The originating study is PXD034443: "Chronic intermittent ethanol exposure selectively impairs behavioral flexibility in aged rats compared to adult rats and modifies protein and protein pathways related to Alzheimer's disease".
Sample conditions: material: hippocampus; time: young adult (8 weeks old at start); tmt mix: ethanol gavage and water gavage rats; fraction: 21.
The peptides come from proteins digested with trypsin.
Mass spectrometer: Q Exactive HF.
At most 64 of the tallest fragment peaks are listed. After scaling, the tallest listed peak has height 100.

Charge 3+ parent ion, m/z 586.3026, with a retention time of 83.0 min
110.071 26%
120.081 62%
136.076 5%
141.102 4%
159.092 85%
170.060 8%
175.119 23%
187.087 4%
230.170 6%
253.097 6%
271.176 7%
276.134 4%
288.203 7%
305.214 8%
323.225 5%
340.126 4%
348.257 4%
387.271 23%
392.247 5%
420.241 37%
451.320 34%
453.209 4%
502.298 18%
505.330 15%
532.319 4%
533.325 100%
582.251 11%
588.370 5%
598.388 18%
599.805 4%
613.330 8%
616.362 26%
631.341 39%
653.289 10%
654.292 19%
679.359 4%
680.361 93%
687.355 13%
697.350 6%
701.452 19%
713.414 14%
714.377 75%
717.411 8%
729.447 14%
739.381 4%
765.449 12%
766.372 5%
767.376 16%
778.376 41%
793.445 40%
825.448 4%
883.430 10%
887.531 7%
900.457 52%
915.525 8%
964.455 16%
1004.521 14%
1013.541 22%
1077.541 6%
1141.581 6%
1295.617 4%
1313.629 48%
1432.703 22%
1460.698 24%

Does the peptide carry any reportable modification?
Yes, specifically a TMTpro tag on the N-terminus, oxidation on M3 and oxidation on M6.

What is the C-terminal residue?
That is arginine (R).

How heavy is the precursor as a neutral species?
In daltons, 1755.886, from (m/z − 1.00728) × 3.

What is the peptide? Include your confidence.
{"[+304.2071]-DLM[+15.9949]LWM[+15.9949]EDVIR": 0.99}

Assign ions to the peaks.
y(1) +R	175.119
y(2) +I	288.203
y(3) +V	387.271
y(4) +D	502.298
y(5) +E	631.341
y(6) +M[+15.9949]	778.376
y(7) +W	964.455
y(8) +L	1077.541
b(1) +[+304.2071]-D	420.241
b(2) +L	533.325
b(3) +M[+15.9949]	680.361
b(4) +L	793.445
y(2)-17	271.176
y(5)-18	613.330
y(6)-64	714.377
y(7)-64	900.457
y(8)-64	1013.541
b(3)-64	616.362
b(4)-64	729.447
b(5)-64	915.525
a(1)	392.247
a(2)	505.330
a(4)	765.449
immonium W	159.092
intact tag	305.214

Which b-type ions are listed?
b1, b2, b3 and b4.

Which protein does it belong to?
Spectrin beta chain (Sptbn1, A6JQC5), residues 1922 to 1932 (not unique: other genes encoding it, 1).